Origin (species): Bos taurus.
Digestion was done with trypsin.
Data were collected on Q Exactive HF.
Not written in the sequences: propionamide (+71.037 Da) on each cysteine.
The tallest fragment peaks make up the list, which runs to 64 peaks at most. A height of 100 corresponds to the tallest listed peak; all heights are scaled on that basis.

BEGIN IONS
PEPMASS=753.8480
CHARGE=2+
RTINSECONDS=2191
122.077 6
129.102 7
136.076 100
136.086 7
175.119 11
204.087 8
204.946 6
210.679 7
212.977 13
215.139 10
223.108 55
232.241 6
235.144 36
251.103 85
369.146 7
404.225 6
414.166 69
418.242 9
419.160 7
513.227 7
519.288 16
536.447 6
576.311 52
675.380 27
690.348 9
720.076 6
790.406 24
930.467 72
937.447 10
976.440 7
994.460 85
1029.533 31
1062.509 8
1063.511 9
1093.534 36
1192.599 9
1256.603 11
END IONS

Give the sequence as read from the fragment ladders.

In neutral form, the 2+ precursor at m/z 753.8480 has a mass of 1505.681 Da.

Start at 19.018 (water plus a proton) and follow the y series from the C-terminus:
y1 175.119: +156.101 = R
y? 418.242: +243.123 = maybe D + K, or R + S; order not shown
y? 519.288: +101.046 = T
y? 576.311: +57.023 = G
y? 675.380: +99.069 = V
y? 790.406: +115.026 = D
y? 937.447: +147.041 = M(+15.99)
y? 994.460: +57.013 = G
y? 1093.534: +99.074 = V
y? 1256.603: +163.069 = Y
Last y ion to MH+: 250.09 = maybe S + Y; order not shown

b series, read from the N-terminus, beginning at a proton (1.007):
b2 251.103: +250.096 = maybe S + Y; order not shown
b3 414.166: +163.063 = Y

So far the sequence reads <gap 250.096>YVGM(ox)DVGT<gap 243.123>R, with masses in place of the unread parts.

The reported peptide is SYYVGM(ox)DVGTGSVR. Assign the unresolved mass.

250.096 Da is SY, whose residues add up to 250.095.
243.123 Da is GSV, whose residues add up to 243.122.
Total: 1505.682 Da calculated, 1505.681 Da from the precursor.

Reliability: 0.99
Labelled peaks: 136.076 [Y immonium]; 175.119 [y(1)]; 223.108 [a(2)]; 251.103 [b(2)]; 414.166 [b(3)]; 418.242 [y(4)]; 419.160 [int. VGM(ox)D]; 519.288 [y(5)]; 576.311 [y(6)]; 675.380 [y(7)]; 790.406 [y(8)]; 930.467 [y(10)-CH4SO]; 937.447 [y(9)]; 994.460 [y(10)]; 1029.533 [y(11)-CH4SO]; 1093.534 [y(11)]; 1192.599 [y(12)-CH4SO]; 1256.603 [y(12)]